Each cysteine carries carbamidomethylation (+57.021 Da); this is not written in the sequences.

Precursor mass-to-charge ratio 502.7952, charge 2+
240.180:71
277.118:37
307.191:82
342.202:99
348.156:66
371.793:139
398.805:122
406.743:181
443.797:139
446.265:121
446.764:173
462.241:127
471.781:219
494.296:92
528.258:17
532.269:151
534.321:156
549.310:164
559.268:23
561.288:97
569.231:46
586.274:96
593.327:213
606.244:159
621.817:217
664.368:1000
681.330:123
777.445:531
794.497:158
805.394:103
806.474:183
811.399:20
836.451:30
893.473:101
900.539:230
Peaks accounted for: y4 = 446.265, y5 +F = 593.327, y6 +A = 664.368, y7 +L = 777.445, internal-AFE = 348.156
Best match: NLLAFEVAK [0.99]
Molecular formula: C47H77N11O13
Calculated mass: 1003.5702 Da
Precursor error: +5.6 ppm
Share of listed intensity explained: 35%
Bonds covered: 4 of 8
Measured neutral mass: 1003.576 Da
Residues whose order the peaks leave open: N1-L2, E6-K9

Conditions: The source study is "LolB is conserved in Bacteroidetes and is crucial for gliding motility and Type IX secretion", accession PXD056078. This sample is of Flavobacterium johnsoniae origin. Digested with trypsin. For these measurements the instrument was timsTOF Pro.